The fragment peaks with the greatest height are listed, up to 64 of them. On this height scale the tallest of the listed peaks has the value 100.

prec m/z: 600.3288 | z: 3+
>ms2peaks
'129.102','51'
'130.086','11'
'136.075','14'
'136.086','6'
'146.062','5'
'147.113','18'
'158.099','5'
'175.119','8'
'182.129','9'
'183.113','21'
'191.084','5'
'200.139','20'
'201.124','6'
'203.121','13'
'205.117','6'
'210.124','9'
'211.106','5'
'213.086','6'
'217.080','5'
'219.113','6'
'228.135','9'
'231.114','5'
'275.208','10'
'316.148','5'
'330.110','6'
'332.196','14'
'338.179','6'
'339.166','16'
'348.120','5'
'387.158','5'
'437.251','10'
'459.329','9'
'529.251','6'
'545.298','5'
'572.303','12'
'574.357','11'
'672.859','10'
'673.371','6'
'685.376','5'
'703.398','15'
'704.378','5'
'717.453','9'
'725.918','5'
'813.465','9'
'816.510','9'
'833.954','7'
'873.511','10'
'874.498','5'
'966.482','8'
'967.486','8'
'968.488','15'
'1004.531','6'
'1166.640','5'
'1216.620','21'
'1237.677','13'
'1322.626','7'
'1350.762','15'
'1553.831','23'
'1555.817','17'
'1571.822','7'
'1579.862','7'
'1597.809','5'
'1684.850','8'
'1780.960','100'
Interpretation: QVQVKPDMGLEDALKK, probability 99%
Monoisotopic mass: 1797.9659 Da | Bond coverage: 10 of 15 | Source protein: DJ-1/PfpI domain-containing protein (NEMVEDRAFT_v1g190290, A7SJ12) | Residues the ladder does not order: Q1-V2, Q3-V4, P6-D7, G9-L10, A13-L14
Annotated peaks:
147.113  y1
275.208  y2
459.329  y4
574.357  y5
703.398  y6
873.511  y8
437.251  y8^2+
1004.531  y9
1216.620  y11
672.859  y12^2+
1571.822  y14
228.135  b2
129.102  y1-18
130.086  y1-17
685.376  y6-18
1553.831  y14-18
210.124  b2-18
211.106  b2-17
338.179  b3-18
339.166  b3-17
332.196  b6-17^2+
966.482  b9-17
1322.626  b12-18
200.139  a2
967.486  b9-17 isotope

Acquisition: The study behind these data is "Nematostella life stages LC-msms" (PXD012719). Organism of origin: Nematostella vectensis. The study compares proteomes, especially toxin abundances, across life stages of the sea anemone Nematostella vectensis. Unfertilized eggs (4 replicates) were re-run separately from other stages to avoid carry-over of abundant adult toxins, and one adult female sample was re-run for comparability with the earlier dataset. Proteins were digested with trypsin. The instrument was Q Exactive. These are deconvoluted peaks, so an ion of higher charge, the precursor included, can appear at its 1+ m/z.